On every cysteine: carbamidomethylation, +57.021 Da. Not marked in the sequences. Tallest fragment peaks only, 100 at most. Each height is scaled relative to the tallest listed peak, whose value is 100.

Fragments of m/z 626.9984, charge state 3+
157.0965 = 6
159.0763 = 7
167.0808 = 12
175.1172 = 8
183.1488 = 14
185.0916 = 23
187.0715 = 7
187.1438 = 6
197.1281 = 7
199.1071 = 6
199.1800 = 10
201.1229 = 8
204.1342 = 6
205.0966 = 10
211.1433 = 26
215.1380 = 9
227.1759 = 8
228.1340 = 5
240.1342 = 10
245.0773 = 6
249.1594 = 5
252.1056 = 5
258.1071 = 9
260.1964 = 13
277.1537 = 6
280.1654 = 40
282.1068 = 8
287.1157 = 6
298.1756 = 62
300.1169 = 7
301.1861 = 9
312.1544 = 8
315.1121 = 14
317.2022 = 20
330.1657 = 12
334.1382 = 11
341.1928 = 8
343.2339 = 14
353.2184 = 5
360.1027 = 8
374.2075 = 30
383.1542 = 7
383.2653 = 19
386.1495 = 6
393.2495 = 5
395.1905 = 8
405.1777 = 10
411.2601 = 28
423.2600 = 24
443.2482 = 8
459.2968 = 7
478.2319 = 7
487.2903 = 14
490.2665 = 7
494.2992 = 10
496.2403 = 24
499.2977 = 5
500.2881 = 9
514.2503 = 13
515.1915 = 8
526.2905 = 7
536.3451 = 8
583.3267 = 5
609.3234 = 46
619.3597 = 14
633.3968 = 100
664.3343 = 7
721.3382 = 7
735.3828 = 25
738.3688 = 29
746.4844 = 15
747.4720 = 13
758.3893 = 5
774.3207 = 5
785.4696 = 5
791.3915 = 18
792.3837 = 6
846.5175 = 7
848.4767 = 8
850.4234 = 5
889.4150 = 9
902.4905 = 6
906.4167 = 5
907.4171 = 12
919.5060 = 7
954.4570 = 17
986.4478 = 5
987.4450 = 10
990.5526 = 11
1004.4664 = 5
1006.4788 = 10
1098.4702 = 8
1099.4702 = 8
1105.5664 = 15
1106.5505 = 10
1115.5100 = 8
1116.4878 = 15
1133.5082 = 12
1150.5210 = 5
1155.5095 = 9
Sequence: QKLFQEDDEIPLYLK
Posterior probability: 0.99
Modified residues: none
Chemical formula: C87H135N19O27
Calculated monoisotopic mass: 1877.9775 Da
Error: -2.2 ppm
Share of listed intensity explained: 28%
Bonds covered: 8 of 14
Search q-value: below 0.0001
Protein's organism: Homo sapiens
Fragment ions: {"240.13": "b2-NH3", "260.20": "y2", "317.20": "y5^2", "353.22": "b3-NH3", "360.10": "int(EDD)", "374.21": "int(PLY)", "405.18": "int(FQE)", "423.26": "y3", "487.29": "int(IPLY)", "499.30": "b4-H2O", "500.29": "b4-NH3", "536.35": "y4", "633.40": "y5", "746.48": "y6", "986.45": "b8-H2O", "987.45": "b8-NH3", "990.55": "y8", "1004.47": "b8", "1105.57": "y9", "1115.51": "b9-H2O", "1116.49": "b9-NH3", "1133.51": "b9"}

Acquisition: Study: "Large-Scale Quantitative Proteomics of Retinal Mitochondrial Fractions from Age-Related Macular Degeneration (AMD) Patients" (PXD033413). The specimen is from Homo sapiens. The sample: material: retinal pigment epithelium, organelle-enriched fraction; clinical group: early AMD (Minnesota Grading System stage 2). Proteins were digested with trypsin. Which instrument? Orbitrap Fusion Lumos.